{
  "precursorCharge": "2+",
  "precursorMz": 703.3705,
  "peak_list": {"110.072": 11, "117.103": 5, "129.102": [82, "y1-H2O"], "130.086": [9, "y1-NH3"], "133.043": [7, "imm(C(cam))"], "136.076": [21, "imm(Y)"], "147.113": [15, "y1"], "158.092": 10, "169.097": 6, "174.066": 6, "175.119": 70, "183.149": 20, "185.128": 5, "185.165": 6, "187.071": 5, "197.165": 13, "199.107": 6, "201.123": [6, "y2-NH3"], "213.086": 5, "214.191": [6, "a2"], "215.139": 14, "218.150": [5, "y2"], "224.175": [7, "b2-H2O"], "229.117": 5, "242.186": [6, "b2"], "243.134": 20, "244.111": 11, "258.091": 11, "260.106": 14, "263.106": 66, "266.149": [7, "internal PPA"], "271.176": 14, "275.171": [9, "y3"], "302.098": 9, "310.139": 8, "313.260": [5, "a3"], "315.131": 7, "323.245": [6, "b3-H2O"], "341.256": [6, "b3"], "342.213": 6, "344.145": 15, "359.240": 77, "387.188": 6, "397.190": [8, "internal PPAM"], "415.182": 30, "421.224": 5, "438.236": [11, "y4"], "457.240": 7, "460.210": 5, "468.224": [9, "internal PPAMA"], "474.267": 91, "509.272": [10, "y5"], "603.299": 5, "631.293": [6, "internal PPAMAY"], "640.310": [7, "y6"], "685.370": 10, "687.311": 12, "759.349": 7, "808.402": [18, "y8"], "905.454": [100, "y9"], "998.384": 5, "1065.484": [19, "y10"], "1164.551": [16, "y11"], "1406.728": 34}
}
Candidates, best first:
  KIVC[+57.0215]PPAMAYGAK (99%)
Monoisotopic mass: 1404.7258 Da
Precursor error: +0.5 ppm
Matched intensity: 38%
Backbone bonds with an ion: 10 of 12
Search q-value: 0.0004
Observed mass: 1404.726 Da
Residues whose order the peaks leave open: K1-I2, P6-A7

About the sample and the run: Species in the dataset: Spodoptera frugiperda and Trichoplusia ni. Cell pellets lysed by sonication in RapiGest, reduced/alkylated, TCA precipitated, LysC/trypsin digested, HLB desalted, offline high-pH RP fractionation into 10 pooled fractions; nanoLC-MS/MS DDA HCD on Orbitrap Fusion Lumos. Enzyme used for proteolysis: trypsin. Charge deconvolution was applied to those fragments whose charge was readable.